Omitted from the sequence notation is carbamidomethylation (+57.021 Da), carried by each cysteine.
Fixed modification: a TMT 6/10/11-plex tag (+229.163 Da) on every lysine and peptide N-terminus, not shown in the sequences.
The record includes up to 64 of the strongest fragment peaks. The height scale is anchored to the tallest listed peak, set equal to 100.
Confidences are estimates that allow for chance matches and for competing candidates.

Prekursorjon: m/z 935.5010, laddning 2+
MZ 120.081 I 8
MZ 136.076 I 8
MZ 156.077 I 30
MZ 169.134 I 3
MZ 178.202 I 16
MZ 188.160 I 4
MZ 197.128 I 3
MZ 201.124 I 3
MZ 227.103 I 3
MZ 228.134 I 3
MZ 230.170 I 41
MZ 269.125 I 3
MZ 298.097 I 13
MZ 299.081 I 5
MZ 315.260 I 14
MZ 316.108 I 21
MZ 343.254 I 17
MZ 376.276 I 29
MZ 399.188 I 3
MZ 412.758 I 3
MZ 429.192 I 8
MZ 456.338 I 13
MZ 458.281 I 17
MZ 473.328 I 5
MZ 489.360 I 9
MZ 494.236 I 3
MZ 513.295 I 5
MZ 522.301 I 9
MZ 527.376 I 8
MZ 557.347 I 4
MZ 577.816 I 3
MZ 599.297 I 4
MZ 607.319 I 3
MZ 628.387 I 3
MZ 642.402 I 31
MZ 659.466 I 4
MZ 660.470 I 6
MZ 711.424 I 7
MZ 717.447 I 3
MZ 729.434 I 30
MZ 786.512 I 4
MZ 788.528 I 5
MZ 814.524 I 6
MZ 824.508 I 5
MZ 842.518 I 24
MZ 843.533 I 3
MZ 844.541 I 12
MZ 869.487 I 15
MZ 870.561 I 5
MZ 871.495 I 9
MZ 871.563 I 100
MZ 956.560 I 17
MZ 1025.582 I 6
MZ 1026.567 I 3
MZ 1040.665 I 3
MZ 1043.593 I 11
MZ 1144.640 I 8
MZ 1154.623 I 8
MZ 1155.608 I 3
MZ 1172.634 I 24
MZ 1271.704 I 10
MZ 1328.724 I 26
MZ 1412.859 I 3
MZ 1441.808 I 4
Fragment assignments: y1 156.08, int(SI) 201.12, int(IN) 228.13, intact tag 230.17, y2-H2O 298.10, a1 315.26, y2 316.11, b1 343.25, y3 429.19, b2 456.34, b3 527.38, y5 599.30, b4 642.40, b5-H2O 711.42, b5 729.43, a6 814.52, b6-H2O 824.51, b6 842.52, b7 956.56, b8-H2O 1025.58, b8-NH3 1026.57, b8 1043.59, a9 1144.64, b9-H2O 1154.62, b9-NH3 1155.61, b9 1172.63, b10 1271.70, b11 1328.72, b12 1441.81
Best hit: ILADSINSEVGILCH [high]
Modifications: only the fixed ones
Elemental formula: C78[13C]4H137N20[15N]O26S
Calculated monoisotopic mass: 1868.9869 Da
Mass error: +0.3 ppm
Bond coverage: 14 of 14
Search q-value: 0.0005
Protein match: Phenylalanine-4-hydroxylase (Pah, P16331)
Taxon: Mus musculus
Neutral mass: 1868.987 Da

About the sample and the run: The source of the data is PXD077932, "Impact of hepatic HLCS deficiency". Sample: Mus musculus. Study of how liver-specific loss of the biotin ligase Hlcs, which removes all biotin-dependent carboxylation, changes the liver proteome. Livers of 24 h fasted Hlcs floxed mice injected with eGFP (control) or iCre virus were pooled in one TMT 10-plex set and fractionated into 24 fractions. Digestion of the proteins employed trypsin. Data were collected with HCD fragmentation on Orbitrap Fusion Lumos.